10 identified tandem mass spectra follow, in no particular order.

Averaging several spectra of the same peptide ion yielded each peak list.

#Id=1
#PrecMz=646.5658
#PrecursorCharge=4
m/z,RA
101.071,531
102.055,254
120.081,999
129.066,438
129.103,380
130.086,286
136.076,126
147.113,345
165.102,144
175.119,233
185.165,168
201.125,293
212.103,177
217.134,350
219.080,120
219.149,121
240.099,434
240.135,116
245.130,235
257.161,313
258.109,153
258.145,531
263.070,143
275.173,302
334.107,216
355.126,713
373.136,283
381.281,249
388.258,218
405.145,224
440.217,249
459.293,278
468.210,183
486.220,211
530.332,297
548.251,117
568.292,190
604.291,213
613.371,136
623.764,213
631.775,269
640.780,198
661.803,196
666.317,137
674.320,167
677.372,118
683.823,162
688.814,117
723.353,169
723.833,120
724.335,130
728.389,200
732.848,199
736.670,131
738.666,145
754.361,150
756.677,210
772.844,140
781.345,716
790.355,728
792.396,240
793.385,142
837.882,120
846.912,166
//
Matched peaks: 147.113: y(1) +K, 275.173: y(2) +Q, 388.258: y(3) +I, 459.293: y(4) +A, 530.332: y(5) +A, 677.372: y(6) +M[+15.9949], 792.396: y(7) +D, 258.109: b(2) +EQ, 373.136: b(3) +D, 486.220: b(4) +L, 129.103: y(1)-H2O, 130.086: y(1)-NH3, 258.145: y(2)-NH3, 257.161: y(5)-NH3++, 613.371: y(6)-CH4SO, 728.389: y(7)-CH4SO, 240.099: b(2)-H2O, 355.126: b(3)-H2O, 468.210: b(4)-H2O, 793.385: b(7)-NH3, 102.055: a(1), 334.107: int(DM[+15.9949]A), 405.145: int(DM[+15.9949]AA), 101.071: imm. Q, 120.081: imm. F
Sequences that fit:
#1 EQDLVQPFVEGLADIVDM[+15.9949]AAIQK, carrying a potassium ion in place of a proton (+37.956 Da) at an undetermined site: 0.90

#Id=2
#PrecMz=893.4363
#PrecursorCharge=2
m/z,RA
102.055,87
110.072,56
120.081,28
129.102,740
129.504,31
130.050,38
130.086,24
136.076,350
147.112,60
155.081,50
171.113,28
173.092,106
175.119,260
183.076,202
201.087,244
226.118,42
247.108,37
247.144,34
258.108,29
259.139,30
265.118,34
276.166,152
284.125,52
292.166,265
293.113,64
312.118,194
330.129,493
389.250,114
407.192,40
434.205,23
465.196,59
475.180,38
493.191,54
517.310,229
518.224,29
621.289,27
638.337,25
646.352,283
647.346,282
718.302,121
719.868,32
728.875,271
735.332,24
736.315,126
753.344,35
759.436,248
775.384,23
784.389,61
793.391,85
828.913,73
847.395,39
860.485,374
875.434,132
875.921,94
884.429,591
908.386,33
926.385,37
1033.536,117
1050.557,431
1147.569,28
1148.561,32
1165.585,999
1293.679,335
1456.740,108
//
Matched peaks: 175.119: y(1) +R, 276.166: y(2) +T, 389.250: y(3) +I, 517.310: y(4) +Q, 646.352: y(5) +E, 759.436: y(6) +I, 860.485: y(7) +T, 1050.557: y(8) +W[+3.9949], 1165.585: y(9) +D, 1293.679: y(10) +K, 647.346: y(10)++, 1456.740: y(11) +Y, 728.875: y(11)++, 793.391: y(12)++ +E, 828.913: y(13)++ +A, 201.087: b(2) +EA, 330.129: b(3) +E, 493.191: b(4) +Y, 621.289: b(5) +K, 736.315: b(6) +D, 926.385: b(7) +W[+3.9949], 259.139: y(2)-NH3, 1033.536: y(8)-NH3, 1147.569: y(9)-H2O, 1148.561: y(9)-NH3, 638.337: y(10)-H2O++, 719.868: y(11)-H2O++, 784.389: y(12)-H2O++, 183.076: b(2)-H2O, 312.118: b(3)-H2O, 475.180: b(4)-H2O, 718.302: b(6)-H2O, 908.386: b(7)-H2O, 102.055: a(1), 173.092: a(2), 465.196: a(4), 884.429: precursor-H2O++, 258.108: int(EQ), 265.118: int(EY-CO), 292.166: int(YK), 293.113: int(EY), 407.192: int(YKD), 434.205: int(KDW[+3.9949]), 136.076: imm. Y
Sequences that fit:
#1 EAEYKDW[+3.9949]TIEQITR: 0.99
Mods: oxidation to kynurenine on W7
Backbone bonds with an ion: 13 of 13
Order not shown by the fragments: none

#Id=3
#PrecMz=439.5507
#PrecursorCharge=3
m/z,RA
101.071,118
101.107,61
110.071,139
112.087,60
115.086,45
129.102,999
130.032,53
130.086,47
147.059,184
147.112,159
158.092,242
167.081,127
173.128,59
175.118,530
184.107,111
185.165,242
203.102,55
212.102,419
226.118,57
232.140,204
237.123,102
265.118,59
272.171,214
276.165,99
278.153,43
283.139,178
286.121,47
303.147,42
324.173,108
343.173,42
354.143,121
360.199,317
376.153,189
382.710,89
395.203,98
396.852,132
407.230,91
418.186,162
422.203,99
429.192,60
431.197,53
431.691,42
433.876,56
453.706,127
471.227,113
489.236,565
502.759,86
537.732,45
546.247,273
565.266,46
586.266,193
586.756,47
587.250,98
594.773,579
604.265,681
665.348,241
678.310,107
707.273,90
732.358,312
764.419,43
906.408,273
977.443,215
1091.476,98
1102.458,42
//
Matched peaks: 175.118: y(1) +R, 232.140: y(2) +G, 360.199: y(3) +Q, 489.236: y(4) +E, 604.265: y(5) +D, 906.408: y(7) +CK[+71.0371], 453.706: y(7)++, 977.443: y(8) +A, 1091.476: y(9) +N, 546.247: y(9)++, 594.773: y(10)++ +P, 396.852: y(10)+++, 158.092: y(1)-NH3, 343.173: y(3)-NH3, 471.227: y(4)-H2O, 537.732: y(9)-NH3++, 101.107: a(1), 433.876: precursor-NH3+++, 184.107: int(PN-CO), 212.102: int(PN), 283.139: int(PNA), 303.147: int(CK[+71.0371]), 101.071: imm. Q, 112.087: imm. R-NH3
Sequences that fit:
#1 KPNACK[+71.0371]DEQGR: 0.99
Mods: propionamide on K6
Backbone bonds with an ion: 9 of 10
Order not shown by the fragments: C5-K6

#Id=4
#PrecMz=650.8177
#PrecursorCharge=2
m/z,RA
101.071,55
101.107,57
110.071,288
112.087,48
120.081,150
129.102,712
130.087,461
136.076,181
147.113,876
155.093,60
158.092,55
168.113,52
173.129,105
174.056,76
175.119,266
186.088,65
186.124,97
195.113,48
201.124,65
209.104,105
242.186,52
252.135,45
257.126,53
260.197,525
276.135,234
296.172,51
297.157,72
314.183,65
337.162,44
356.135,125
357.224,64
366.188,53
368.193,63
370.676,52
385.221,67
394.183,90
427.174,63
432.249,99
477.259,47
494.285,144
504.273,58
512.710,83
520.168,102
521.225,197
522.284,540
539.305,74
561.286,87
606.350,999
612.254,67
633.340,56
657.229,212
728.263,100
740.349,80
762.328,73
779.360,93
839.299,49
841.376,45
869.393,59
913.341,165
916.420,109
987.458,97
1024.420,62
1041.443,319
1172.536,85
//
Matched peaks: 147.113: y(1) +K, 260.197: y(2) +I, 432.249: y(4) +GD, 561.286: y(5) +E, 779.360: y(6) +W[+31.9898], 916.420: y(7) +H, 987.458: y(8) +A, 1172.536: y(10) +GQ, 186.124: b(2) +KG, 314.183: b(3) +Q, 385.221: b(4) +A, 522.284: b(5) +H, 740.349: b(6) +W[+31.9898], 370.676: b(6)++, 869.393: b(7) +E, 1041.443: b(9) +GD, 521.225: b(9)++, 129.102: y(1)-H2O, 130.087: y(1)-NH3, 242.186: y(2)-H2O, 762.328: y(6)-NH3, 168.113: b(2)-H2O, 296.172: b(3)-H2O, 297.157: b(3)-NH3, 368.193: b(4)-NH3, 504.273: b(5)-H2O, 1024.420: b(9)-NH3, 512.710: b(9)-NH3++, 101.107: a(1), 357.224: a(4), 494.285: a(5), 158.092: int(GQ-CO), 186.088: int(GQ), 209.104: int(AH), 257.126: int(GQA), 337.162: int(QAH), 356.135: int(HW[+31.9898]), 394.183: int(GQAH), 427.174: int(AHW[+31.9898]), 520.168: int(W[+31.9898]EGD), 101.071: imm. Q, 110.071: imm. H
Sequences that fit:
#1 KGQAHW[+31.9898]EGDIK: 0.99
Mods: dioxidation on W6
Backbone bonds with an ion: 9 of 10
Order not shown by the fragments: G8-D9

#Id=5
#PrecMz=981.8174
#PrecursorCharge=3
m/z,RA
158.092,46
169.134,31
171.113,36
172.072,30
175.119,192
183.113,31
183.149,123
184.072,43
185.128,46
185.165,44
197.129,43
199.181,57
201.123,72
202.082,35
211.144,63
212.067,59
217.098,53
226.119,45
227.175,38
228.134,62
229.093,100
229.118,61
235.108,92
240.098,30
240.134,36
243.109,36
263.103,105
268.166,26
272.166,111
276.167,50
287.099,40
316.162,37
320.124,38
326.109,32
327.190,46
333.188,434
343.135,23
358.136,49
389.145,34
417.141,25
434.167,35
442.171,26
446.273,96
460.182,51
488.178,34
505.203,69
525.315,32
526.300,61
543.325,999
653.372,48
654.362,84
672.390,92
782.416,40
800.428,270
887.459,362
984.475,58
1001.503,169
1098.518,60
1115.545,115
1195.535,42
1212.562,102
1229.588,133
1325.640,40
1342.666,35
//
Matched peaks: 175.119: y(1) +R, 276.167: y(2) +T, 333.188: y(3) +G, 446.273: y(4) +I, 543.325: y(5) +P, 272.166: y(5)++, 800.428: y(7) +EQ, 887.459: y(8) +S, 1001.503: y(9) +N, 1115.545: y(10) +N, 1342.666: y(12) +LN, 1229.588: b(12), 158.092: y(1)-NH3, 316.162: y(3)-NH3, 525.315: y(5)-H2O, 526.300: y(5)-NH3, 653.372: y(6)-H2O, 654.362: y(6)-NH3, 327.190: y(6)-H2O++, 782.416: y(7)-H2O, 984.475: y(9)-NH3, 1098.518: y(10)-NH3, 1325.640: y(12)-NH3, 1212.562: b(12)-NH3, 171.113: int(IG), 172.072: int(GN), 183.149: int(PI-CO), 184.072: int(NS-H2O), 199.181: int(LL-CO), 202.082: int(NS), 211.144: int(PI), 226.119: int(QP), 227.175: int(LL), 228.134: int(LN), 229.093: int(NN), 235.108: int(FD-CO), 243.109: int(GNA), 263.103: int(FD), 268.166: int(PIG), 287.099: int(DGN), 320.124: int(FDG), 343.135: int(NNN), 358.136: int(DGNA), 434.167: int(FDGN)
Sequences that fit:
#1 PDGSVIRFDGNAC[+57.0215]VLLNNNSEQPIGTR: 0.90
Mods: carbamidomethylation on C13
Backbone bonds with an ion: 11 of 26
Order not shown by the fragments: P1-A12, C13-L15, L16-N17, E21-Q22

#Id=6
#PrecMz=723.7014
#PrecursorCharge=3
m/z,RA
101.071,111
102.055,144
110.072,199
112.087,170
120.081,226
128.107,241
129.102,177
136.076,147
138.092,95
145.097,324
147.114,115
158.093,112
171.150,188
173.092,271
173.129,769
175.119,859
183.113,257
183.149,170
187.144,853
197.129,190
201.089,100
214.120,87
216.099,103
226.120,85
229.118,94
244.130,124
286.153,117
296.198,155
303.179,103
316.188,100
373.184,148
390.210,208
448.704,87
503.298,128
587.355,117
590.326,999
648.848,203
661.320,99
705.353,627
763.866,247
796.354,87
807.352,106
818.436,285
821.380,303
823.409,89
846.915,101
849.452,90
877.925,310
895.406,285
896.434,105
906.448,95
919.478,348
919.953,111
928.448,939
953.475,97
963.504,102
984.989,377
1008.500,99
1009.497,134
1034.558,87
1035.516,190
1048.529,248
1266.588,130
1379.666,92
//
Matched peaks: 175.119: y(1) +R, 303.179: y(2) +Q, 390.210: y(3) +S, 503.298: y(4) +L, 590.326: y(5) +S, 705.353: y(6) +D, 818.436: y(7) +L, 919.478: y(8) +T, 1048.529: y(9) +E, 763.866: y(13)++, 821.380: y(14)++ +D, 877.925: y(15)++ +L, 928.448: y(16)++ +T, 984.989: y(17)++ +I, 1035.516: y(18)++ +T, 895.406: b(8), 1008.500: b(9) +L, 158.093: y(1)-NH3, 286.153: y(2)-NH3, 373.184: y(3)-NH3, 183.113: b(2)-H2O, 296.198: b(3)-H2O, 173.129: a(2), 216.099: int(SQ), 229.118: int(LD), 316.188: int(TIT), 101.071: imm. Q, 102.055: imm. E, 112.087: imm. R-NH3
Sequences that fit:
#1 VTITLDDDLLETLDSLSQR with a sodium ion in place of a proton (+21.982 Da); the site is not settled: 0.99

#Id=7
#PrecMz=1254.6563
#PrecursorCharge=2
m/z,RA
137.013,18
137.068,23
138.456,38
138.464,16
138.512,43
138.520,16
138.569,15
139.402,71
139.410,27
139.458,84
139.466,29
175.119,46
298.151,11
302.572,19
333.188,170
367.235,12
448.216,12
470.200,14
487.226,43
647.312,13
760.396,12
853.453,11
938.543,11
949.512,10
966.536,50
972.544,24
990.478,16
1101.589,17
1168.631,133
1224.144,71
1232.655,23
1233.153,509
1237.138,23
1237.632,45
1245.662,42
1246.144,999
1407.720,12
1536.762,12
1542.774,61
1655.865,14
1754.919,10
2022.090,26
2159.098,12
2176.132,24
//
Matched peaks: 175.119: y(1) +R, 333.188: y(3) +AS, 448.216: y(4) +D, 647.312: y(6) +AQ, 760.396: y(7) +I, 972.544: y(9) +LV, 1101.589: y(10) +E, 1542.774: y(14), 1655.865: y(15) +I, 1754.919: y(16) +V, 2022.090: y(19) +PAV, 487.226: b(4), 853.453: b(8), 966.536: b(9) +I, 1407.720: b(13), 1536.762: b(14) +E, 2176.132: b(20), 470.200: b(4)-NH3, 949.512: b(9)-NH3, 2159.098: b(20)-NH3, 938.543: a(9), 1245.662: precursor-H2O++, 1246.144: precursor-NH3++, 367.235: int(PAVV)
Sequences that fit:
#1 EGTR[+43.0058]PAVVIPTNEELVIAQDASR: 0.99
Mods: carbamylation on R4
Backbone bonds with an ion: 11 of 22
Order not shown by the fragments: E1-R4, P5-V7, P10-E13, L15-V16, A18-Q19, A21-S22

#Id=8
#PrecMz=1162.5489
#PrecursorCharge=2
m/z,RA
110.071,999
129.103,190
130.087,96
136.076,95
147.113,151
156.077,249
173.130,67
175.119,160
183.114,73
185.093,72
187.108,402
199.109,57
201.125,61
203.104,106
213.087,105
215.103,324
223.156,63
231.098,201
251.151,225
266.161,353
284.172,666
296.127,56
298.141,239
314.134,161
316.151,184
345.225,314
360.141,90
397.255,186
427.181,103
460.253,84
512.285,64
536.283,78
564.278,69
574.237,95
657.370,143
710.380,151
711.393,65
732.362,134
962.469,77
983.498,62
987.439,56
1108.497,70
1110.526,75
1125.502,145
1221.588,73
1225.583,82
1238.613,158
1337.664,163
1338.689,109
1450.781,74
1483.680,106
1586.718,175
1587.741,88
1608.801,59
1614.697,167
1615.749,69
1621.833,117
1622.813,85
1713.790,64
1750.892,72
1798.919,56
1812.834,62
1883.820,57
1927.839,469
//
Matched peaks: 147.113: y(1) +K, 284.172: y(2) +H, 397.255: y(3) +L, 512.285: y(4) +D, 710.380: y(6) +PT, 962.469: y(8) +TE[+21.9819], 1125.502: y(9) +Y, 1238.613: y(10) +I, 1337.664: y(11) +V, 1450.781: y(12) +I, 1621.833: y(14) +GN, 1750.892: y(15) +E, 215.103: b(2) +DV, 316.151: b(3) +T, 574.237: b(5) +EE, 987.439: b(9), 1614.697: b(14), 1812.834: b(16) +PT, 1927.839: b(17) +D, 129.103: y(1)-H2O, 130.087: y(1)-NH3, 266.161: y(2)-H2O, 1108.497: y(9)-NH3, 1221.588: y(10)-NH3, 298.141: b(3)-H2O, 427.181: b(4)-H2O, 187.108: a(2), 1586.718: a(14), 173.130: int(VT-CO), 183.114: int(VT-H2O), 199.109: int(PT), 201.125: int(VT), 203.104: int(TE-CO), 213.087: int(TE-H2O), 223.156: int(LH-CO), 231.098: int(TE), 251.151: int(LH), 296.127: int(PTD-H2O), 314.134: int(PTD), 360.141: int(TEE), 564.278: int(PTDLH), 110.071: imm. H, 136.076: imm. Y, 711.393: y(6) iso1, 1338.689: y(11) iso1, 1587.741: a(14) iso1, 1622.813: y(14) iso1
Sequences that fit:
#1 DVTEEEGNIVIYTEPTDLHK + a sodium ion in place of a proton (+21.982 Da) (site open): 0.99

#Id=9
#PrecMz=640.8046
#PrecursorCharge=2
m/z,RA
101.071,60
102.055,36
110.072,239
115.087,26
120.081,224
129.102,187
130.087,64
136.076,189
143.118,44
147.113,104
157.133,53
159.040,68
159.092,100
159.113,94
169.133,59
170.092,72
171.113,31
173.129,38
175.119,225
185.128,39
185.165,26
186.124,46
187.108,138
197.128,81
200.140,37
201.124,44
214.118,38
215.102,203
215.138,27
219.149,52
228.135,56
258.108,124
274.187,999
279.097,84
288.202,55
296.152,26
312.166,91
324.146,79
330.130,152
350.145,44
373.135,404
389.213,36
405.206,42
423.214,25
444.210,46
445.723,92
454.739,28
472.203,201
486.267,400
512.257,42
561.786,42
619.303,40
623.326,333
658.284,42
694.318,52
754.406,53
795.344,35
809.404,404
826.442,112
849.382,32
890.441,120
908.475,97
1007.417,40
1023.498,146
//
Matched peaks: 175.119: y(1) +R, 274.187: y(2) +V, 389.213: y(3) +D, 486.267: y(4) +P, 623.326: y(5) +H, 312.166: y(5)++, 809.404: y(6) +W, 405.206: y(6)++, 908.475: y(7) +V, 454.739: y(7)++, 1023.498: y(8) +D, 512.257: y(8)++, 561.786: y(9)++ +V, 159.040: b(1) +[+43.0058]-D, 258.108: b(2) +V, 373.135: b(3) +D, 472.203: b(4) +V, 658.284: b(5) +W, 795.344: b(6) +H, 1007.417: b(8) +PD, 444.210: a(4), 187.108: int(VD-CO), 215.102: int(VD), 296.152: int(WH-CO), 324.146: int(WH), 350.145: int(HPD), 423.214: int(VWH), 110.072: imm. H, 159.092: imm. W
Sequences that fit:
#1 [+43.0058]-DVDVWHPDVR: 0.99
Mods: carbamylation on the N-terminus
Backbone bonds with an ion: 9 of 9
Order not shown by the fragments: none

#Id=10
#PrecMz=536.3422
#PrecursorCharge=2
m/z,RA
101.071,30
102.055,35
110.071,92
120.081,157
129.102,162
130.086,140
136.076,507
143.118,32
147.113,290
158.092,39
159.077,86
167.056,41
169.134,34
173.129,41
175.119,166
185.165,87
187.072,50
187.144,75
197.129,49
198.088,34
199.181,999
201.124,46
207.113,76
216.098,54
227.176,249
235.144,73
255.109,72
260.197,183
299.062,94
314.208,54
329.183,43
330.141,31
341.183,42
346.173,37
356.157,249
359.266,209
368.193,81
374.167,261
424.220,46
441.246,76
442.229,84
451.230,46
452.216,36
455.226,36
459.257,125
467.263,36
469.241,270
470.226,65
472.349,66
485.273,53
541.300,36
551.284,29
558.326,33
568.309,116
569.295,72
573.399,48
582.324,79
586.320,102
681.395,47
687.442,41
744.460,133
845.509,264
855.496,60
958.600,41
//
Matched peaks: 147.113: y(1) +K, 260.197: y(2) +I, 359.266: y(3) +V, 472.349: y(4) +I, 573.399: y(5) +T, 687.442: y(6) +N, 744.460: y(7) +G, 845.509: y(8) +T, 958.600: y(9) +L, 227.176: b(2) +LL, 129.102: y(1)-H2O, 130.086: y(1)-NH3, 582.324: b(6)-H2O, 199.181: a(2), 314.208: int(TIV), 329.183: int(NTI), 374.167: int(TGNT)
Sequences that fit:
#1 LLTGNTIVIK: 0.99
Mods: none
Backbone bonds with an ion: 9 of 9
Order not shown by the fragments: none

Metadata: Organism of origin: Escherichia coli. The data were collected using HCD fragmentation.